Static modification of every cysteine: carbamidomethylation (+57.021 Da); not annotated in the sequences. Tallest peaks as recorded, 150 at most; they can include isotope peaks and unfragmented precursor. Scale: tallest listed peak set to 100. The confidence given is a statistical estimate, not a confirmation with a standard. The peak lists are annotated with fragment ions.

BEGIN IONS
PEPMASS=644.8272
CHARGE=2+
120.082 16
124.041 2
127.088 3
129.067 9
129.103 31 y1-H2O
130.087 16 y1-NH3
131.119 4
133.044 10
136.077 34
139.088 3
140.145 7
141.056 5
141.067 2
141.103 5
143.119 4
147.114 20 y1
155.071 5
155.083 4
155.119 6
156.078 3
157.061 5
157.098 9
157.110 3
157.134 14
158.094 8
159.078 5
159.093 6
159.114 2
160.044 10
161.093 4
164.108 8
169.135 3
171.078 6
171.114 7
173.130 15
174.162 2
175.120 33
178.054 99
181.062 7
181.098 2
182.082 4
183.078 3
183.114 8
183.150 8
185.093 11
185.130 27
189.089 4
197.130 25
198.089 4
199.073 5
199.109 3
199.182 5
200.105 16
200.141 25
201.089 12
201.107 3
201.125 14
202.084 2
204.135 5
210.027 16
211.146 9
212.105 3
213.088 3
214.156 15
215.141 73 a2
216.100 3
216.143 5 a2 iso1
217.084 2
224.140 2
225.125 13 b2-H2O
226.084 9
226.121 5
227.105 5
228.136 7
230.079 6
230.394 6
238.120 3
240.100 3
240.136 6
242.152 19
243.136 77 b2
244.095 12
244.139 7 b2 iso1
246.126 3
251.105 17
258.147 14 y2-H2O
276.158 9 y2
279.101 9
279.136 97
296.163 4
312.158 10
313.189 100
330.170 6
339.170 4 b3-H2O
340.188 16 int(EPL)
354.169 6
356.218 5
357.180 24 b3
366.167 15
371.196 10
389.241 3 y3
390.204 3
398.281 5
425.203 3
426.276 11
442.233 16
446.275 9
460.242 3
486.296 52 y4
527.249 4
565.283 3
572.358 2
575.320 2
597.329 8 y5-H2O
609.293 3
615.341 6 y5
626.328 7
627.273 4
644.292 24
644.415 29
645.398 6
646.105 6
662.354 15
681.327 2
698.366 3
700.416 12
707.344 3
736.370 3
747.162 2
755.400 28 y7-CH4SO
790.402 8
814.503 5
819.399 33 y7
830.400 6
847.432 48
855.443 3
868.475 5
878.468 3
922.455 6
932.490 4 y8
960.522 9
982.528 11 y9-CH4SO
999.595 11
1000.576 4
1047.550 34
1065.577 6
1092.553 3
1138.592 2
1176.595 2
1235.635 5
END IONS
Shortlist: {"LENIGM[Oxidation]EPLEK": 0.99}
Modified residues: oxidation on M6
Molecular formula: C55H93N13O20S
Theoretical neutral mass: 1287.6381 Da
Matched intensity: 26%
Backbone bonds with an ion: 8 of 10

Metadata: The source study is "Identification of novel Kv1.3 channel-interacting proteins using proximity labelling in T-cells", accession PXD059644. Sampled organism(s): Homo sapiens. Enzymatic digestion was performed using trypsin. Spectrometer: Q Exactive. Where isotope peaks gave a fragment's charge, it was converted to its singly charged m/z.